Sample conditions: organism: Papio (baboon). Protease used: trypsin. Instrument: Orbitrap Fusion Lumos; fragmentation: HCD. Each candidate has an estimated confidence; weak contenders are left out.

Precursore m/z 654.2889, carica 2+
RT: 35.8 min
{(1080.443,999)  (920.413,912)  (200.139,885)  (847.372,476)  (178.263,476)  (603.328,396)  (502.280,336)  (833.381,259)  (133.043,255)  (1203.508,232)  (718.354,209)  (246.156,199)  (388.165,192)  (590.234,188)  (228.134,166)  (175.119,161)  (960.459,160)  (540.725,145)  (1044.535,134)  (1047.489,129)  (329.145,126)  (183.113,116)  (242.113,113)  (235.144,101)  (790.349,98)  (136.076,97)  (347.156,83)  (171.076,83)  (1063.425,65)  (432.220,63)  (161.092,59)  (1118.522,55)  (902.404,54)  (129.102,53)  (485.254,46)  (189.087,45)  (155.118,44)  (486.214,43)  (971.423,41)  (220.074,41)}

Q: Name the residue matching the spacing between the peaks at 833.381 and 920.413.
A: The peaks are 87.032 apart, matching serine (S) with residue mass 87.032.

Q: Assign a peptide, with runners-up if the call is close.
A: NLC(cam)SDDTPMVR
Confidence: 99%

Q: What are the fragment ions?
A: 133.04 is immonium C(cam) | 175.12 is y1 | 200.14 is a2 | 228.13 is b2 | 388.17 is b3 | 485.25 is y4-NH3 | 502.28 is y4 | 540.73 is y9 2+ | 603.33 is y5 | 718.35 is y6 | 833.38 is y7 | 902.40 is y8-H2O | 920.41 is y8 | 1063.43 is y9-NH3 | 1080.44 is y9

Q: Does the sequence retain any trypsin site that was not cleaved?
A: Zero.